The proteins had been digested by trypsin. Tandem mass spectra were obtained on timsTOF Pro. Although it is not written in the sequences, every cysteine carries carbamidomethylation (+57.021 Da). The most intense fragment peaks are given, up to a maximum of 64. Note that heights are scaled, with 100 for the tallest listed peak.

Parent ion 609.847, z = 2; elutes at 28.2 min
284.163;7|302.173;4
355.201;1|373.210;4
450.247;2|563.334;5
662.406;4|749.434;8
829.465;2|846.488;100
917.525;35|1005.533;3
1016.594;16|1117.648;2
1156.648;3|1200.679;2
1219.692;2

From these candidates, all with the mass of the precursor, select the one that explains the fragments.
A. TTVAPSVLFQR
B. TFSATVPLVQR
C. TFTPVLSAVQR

Option A. b and y ions matched in the spectrum: 10 for A, 1 for B and 1 for C.

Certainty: near certain
Fragment assignments: 450.247 y3 +FQR, 563.334 y4 +L, 662.406 y5 +V, 749.434 y6 +S, 846.488 y7 +P, 917.525 y8 +A, 1016.594 y9 +V, 1117.648 y10 +T, 302.173 b3 +TTV, 373.210 b4 +A, 829.465 y7-NH3, 284.163 b3-H2O, 355.201 b4-H2O